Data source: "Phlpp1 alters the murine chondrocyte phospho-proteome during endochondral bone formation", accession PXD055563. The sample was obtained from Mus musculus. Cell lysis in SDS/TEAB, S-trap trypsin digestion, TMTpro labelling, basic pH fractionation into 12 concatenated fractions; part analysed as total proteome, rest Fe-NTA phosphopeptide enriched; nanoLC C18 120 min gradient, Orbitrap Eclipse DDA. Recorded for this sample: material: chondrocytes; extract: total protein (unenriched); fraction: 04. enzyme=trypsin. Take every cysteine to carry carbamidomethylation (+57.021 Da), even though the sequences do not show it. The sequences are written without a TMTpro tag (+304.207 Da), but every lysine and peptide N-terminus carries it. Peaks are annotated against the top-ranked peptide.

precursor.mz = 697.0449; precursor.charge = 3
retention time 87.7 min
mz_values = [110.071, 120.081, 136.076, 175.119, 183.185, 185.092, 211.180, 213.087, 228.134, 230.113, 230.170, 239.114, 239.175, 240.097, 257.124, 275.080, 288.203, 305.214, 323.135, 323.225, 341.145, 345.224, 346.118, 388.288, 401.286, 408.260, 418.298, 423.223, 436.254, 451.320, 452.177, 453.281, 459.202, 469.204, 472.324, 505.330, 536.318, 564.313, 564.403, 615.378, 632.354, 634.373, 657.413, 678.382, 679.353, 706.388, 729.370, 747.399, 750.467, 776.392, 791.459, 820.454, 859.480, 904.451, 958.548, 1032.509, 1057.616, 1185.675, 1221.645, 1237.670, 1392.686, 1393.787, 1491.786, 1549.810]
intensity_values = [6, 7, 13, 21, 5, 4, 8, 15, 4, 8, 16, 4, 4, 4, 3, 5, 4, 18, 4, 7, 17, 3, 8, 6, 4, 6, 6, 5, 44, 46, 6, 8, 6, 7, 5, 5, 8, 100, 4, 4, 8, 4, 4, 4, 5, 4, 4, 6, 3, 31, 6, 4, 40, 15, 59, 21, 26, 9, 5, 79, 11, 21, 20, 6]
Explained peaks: 175.119 [y1], 288.203 [y2], 401.286 [y3], 472.324 [y4], 632.354 [y5], 859.480 [y7], 958.548 [y8], 1057.616 [y9], 1185.675 [y10], 436.254 [b1], 564.313 [b2], 776.392 [b4], 904.451 [b5], 1032.509 [b6], 729.370 [y6-NH3], 408.260 [a1], 536.318 [a2], 185.092 [int PD-CO], 213.087 [int PD], 228.134 [int QV], 257.124 [int QQ], 275.080 [int NC], 341.145 [int QPD], 346.118 [int NCA], 459.202 [int INCA], 469.204 [int QPDQ], 305.214 [tag ion]
Peptide candidates:
1) MQPDQQVVINCAIIR - firm, 99%
Modified residues: only the fixed ones
Molecular formula: C83[13C]7H154N24[15N]2O26S2
Monoisotopic mass: 2088.1145 Da
Precursor error: -0.8 ppm
Bonds covered: 12 of 14
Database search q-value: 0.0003
Protein's organism: Mus musculus
Neutral mass: 2088.113 Da
Order not fixed by the main ion series: P3-D4, I9-N10